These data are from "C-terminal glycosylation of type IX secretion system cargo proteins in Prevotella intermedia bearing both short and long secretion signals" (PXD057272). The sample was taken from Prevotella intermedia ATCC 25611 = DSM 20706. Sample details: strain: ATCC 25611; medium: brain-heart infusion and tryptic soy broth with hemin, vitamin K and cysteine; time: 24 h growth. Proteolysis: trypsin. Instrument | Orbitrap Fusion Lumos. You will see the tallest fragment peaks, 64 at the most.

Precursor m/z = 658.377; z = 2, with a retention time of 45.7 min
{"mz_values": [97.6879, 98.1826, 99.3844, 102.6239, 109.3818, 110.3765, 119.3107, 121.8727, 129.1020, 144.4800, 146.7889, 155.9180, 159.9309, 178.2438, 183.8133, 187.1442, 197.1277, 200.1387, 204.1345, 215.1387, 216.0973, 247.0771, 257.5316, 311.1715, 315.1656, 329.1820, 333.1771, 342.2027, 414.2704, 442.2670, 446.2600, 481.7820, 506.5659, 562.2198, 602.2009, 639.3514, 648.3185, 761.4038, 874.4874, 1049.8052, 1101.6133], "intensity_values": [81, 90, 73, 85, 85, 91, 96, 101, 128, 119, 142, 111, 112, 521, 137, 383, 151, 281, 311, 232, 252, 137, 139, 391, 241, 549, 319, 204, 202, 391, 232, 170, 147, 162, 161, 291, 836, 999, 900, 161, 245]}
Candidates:
#1 LTNLLLSDIEGK, probability 0.99
Modifications: none | Bond coverage: 8 of 11 | Order not fixed by the main ion series: L1-T2, S7-D8, G11-K12
Marked peaks: 761.4038 is y7, 874.4874 is y8, 648.3185 is y6, 329.1820 is b3, 311.1715 is b3-H2O, 442.2670 is b4, 187.1442 is a2, 333.1771 is y3, 204.1345 is y2, 216.0973 is internal TN, 1101.6133 is y10, 315.1656 is y3-H2O, 215.1387 is b2, 446.2600 is y4, 414.2704 is a4, 197.1277 is b2-H2O, 129.1020 is y1-H2O